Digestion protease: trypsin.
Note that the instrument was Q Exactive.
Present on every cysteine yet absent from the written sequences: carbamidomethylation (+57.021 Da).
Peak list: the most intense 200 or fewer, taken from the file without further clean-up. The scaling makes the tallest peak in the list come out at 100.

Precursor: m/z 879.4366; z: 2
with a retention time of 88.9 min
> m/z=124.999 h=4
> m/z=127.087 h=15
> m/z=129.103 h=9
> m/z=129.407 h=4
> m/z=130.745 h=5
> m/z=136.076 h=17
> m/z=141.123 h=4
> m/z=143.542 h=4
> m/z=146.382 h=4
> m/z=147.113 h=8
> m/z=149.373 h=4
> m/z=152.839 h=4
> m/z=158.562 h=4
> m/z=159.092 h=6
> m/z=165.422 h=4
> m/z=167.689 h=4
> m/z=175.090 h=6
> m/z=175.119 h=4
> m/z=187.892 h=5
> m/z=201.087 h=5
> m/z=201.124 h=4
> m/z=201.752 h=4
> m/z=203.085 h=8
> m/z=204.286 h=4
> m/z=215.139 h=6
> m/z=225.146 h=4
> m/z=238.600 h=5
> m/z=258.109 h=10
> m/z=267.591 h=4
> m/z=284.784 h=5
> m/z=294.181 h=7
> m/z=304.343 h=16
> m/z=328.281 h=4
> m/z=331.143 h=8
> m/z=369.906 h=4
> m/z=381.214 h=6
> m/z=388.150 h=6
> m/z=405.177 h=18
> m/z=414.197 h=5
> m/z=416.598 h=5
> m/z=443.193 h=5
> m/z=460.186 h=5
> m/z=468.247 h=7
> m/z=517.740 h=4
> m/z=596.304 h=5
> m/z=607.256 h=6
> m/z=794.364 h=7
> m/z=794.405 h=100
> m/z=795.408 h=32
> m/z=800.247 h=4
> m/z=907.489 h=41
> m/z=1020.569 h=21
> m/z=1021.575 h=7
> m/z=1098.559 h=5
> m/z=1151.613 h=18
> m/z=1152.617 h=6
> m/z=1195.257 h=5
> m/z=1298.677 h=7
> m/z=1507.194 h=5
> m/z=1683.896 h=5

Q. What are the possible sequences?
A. {"AMQEFMLLPTGASSFK": "99%"}

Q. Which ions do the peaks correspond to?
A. 129.10 y1-H2O, 147.11 y1, 175.09 a2, 203.09 b2, 258.11 int. QE, 294.18 y2, 331.14 b3, 381.21 y3, 405.18 int. QEF, 414.20 int. PTGAS, 460.19 b4, 468.25 y4, 596.30 y6, 607.26 b5, 794.41 y8, 795.41 y8 13C, 907.49 y9, 1020.57 y10, 1021.58 y10 13C, 1151.61 y11, 1152.62 y11 13C, 1298.68 y12

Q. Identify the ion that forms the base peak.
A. m/z 794.405 is labelled y8, which refers to the last 8 residues (PTGASSFK), charge 1+.